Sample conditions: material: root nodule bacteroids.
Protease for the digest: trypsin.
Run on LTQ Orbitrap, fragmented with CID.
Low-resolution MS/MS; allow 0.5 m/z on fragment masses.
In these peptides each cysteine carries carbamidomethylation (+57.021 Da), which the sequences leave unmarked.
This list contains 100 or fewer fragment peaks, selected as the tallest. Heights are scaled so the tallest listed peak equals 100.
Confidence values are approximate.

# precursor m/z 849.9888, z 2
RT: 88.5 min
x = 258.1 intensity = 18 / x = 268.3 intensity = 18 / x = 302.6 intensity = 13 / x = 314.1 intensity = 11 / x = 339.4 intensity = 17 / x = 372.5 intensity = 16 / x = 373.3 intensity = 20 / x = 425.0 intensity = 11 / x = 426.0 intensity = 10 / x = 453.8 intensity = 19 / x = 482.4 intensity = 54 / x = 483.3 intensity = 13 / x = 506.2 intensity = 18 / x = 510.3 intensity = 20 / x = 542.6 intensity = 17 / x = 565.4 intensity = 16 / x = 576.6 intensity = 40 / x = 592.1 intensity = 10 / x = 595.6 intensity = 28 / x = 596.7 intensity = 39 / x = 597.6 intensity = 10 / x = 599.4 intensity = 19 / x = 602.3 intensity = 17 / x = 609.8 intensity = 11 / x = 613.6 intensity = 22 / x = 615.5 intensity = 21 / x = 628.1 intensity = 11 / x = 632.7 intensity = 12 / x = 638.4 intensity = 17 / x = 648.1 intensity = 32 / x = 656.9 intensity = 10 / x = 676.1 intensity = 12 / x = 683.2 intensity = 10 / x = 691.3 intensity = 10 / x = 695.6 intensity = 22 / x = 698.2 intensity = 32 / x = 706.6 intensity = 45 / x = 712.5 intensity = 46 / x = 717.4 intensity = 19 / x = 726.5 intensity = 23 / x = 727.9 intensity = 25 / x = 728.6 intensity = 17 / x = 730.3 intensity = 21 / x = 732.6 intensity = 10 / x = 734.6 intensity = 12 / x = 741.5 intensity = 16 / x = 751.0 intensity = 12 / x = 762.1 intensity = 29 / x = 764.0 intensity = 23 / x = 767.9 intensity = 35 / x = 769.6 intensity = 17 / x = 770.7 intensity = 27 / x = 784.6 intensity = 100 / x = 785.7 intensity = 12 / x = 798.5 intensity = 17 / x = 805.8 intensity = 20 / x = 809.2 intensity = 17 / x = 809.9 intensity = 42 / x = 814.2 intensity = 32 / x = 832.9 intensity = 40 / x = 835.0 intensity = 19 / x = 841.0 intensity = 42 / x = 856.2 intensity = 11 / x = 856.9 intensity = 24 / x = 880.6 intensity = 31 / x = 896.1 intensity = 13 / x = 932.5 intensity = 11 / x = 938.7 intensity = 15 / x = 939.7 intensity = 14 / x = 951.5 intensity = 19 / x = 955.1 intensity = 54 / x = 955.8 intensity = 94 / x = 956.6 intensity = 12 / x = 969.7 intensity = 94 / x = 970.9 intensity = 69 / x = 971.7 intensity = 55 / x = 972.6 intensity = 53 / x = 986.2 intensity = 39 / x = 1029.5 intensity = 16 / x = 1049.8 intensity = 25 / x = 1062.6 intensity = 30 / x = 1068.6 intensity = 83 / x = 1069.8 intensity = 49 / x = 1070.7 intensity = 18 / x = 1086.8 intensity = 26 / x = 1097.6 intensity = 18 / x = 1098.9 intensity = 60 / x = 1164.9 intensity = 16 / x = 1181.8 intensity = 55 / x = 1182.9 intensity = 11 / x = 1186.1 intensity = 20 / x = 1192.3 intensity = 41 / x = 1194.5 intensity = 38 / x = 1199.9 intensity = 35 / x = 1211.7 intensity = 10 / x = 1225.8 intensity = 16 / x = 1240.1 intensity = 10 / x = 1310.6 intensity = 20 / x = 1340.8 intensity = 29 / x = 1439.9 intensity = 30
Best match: SVAELIDKLKNEAGVL (99%)
Mass error: +3.9 ppm; Explained intensity: 22%; Cleavages seen: 10 of 15; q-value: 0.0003; Order taken from the database: S1-A3, E4-L5, K8-L9, G14-V15
Interpreted peaks:
ion	m/z
b(3)	258.1
b(5)-H2O	482.4
b(5)-H2O M+1	483.3
y(6)	602.3
b(6)	613.6
b(13)++	706.6
y(7)	730.3
b(15)++	784.6
parent-H2O++	841.0
b(9)	969.7
y(9)	971.7
y(10)	1086.8
y(11)	1199.9
b(11)	1211.7
b(12)	1340.8